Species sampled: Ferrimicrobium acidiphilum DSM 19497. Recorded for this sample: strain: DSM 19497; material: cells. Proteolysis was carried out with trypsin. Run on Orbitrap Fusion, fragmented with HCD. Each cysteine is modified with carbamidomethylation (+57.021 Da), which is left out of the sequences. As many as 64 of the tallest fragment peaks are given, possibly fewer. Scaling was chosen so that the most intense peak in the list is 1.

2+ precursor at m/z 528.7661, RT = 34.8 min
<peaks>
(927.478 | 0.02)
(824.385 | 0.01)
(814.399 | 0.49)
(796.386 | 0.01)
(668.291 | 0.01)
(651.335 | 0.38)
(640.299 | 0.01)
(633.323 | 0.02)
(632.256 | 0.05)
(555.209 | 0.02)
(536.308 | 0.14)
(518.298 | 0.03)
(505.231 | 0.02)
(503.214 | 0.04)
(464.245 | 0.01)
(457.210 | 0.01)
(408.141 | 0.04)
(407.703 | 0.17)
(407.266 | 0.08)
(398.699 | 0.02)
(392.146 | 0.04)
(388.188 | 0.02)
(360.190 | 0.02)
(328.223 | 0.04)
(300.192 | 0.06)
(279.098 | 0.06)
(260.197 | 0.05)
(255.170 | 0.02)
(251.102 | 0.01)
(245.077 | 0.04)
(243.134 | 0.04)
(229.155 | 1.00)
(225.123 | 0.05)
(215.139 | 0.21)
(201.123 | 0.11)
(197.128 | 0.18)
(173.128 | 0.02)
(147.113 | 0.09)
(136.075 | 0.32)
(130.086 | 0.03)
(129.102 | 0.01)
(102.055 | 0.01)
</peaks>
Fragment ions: a1+ = 102.06, y1-H2O+ = 129.10, y1-NH3+ = 130.09, imm Y = 136.08, y1+ = 147.11, a2+ = 215.14, b2-H2O+ = 225.12, b2+ = 243.13, DE internal = 245.08, YD-CO internal = 251.10, y2+ = 260.20, YD internal = 279.10, b3-H2O+ = 388.19, DEF internal = 392.15, y6-H2O++ = 398.70, y3+ = 407.27, y6++ = 407.70, YDE internal = 408.14, y7++ = 464.25, b4-H2O+ = 503.21, DEFL internal = 505.23, y4-H2O+ = 518.30, y4+ = 536.31, YDEF internal = 555.21, b5-H2O+ = 632.26, y5-H2O+ = 633.32, y5+ = 651.34, y6-H2O+ = 796.39, y6+ = 814.40, y7+ = 927.48
Best hit: ELYDEFLK 0.99
Calculated mass: 1055.5175 Da; Backbone bonds with an ion: 7 of 7; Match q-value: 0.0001; Source protein: HTH-type transcriptional repressor KstR2 (kstR21, A0A0D8FVG8); Protein's organism: Ferrimicrobium acidiphilum; Measured neutral mass: 1055.518 Da